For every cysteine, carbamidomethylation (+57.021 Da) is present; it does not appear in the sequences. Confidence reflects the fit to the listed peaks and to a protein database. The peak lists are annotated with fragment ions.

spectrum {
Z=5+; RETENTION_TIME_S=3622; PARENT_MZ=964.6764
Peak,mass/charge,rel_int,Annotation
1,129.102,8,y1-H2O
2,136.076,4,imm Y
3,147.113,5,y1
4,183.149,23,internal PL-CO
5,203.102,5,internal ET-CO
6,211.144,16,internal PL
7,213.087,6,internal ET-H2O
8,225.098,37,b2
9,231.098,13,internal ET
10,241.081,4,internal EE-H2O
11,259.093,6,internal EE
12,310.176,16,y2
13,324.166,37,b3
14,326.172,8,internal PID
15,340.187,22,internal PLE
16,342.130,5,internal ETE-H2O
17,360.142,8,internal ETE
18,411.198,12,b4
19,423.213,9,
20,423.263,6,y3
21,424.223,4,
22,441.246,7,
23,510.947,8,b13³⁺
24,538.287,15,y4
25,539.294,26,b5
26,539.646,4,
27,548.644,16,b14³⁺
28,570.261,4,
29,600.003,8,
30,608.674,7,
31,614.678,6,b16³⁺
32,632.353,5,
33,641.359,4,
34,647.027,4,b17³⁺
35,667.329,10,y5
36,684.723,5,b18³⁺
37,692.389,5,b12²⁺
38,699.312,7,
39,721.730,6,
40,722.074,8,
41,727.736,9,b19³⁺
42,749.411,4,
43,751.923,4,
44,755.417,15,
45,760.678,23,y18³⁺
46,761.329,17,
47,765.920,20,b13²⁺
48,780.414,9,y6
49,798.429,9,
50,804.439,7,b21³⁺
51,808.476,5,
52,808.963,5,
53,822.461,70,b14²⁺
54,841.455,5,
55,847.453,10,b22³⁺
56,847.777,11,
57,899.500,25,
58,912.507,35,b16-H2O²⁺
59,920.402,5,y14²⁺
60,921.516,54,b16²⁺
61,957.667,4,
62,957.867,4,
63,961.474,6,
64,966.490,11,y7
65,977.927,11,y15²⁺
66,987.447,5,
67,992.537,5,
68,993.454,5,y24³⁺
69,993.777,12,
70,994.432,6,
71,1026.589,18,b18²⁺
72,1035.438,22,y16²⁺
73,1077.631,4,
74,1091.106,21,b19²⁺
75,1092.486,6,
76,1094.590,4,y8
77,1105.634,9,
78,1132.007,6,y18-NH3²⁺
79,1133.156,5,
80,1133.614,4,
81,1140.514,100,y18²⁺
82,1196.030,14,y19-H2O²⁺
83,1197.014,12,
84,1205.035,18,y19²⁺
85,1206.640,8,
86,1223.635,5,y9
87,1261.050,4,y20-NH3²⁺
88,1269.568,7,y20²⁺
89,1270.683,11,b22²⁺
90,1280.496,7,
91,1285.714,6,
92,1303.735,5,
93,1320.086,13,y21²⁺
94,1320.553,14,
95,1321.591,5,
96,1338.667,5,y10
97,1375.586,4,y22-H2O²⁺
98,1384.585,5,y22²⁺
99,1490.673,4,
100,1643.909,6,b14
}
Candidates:
1) SHVSKPPLRPHFFIPTPLETEEPIDDEEQDDEKWLEDIYK - 99%
Mods: none | Molecular formula: C219H324N52O71 | Intensity explained: 74% | Measured neutral mass: 4818.346 Da | Stretches of unproven order: S1-H2, P6-F12, P15-T16, P23-I24, E27-D30

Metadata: Material from Homo sapiens was analysed. Enzymatic digestion was performed using trypsin. Note that fragmentation was by HCD.